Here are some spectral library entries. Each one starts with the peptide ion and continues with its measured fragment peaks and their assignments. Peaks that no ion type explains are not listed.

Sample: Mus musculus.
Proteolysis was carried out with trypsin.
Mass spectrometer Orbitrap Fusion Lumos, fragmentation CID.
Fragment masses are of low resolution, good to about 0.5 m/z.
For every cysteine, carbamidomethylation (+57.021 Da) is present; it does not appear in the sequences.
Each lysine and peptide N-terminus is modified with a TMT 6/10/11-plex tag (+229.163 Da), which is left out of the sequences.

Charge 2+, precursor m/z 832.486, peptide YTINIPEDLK
(376.2,20.8) y(1)
(393.2,13.4) b(1)
(489.3,89.6) y(2)
(490.3,11.0) y(2) 13C
(494.2,19.5) b(2)
(604.4,21.4) y(3)
(607.4,16.4) b(3)
(721.4,100.0) b(4)
(722.4,23.2) b(4) 13C
(733.3,9.1) y(4)
(812.4,12.7) y(5)-H2O
(823.3,13.4) prec-H2O 2+
(943.5,15.6) y(6)
(1057.5,30.1) y(7)
(1170.7,15.3) y(8)
(1175.6,56.4) b(8)
(1176.6,12.1) b(8) 13C
(1271.7,26.0) y(9)
Assignment confidence: 98%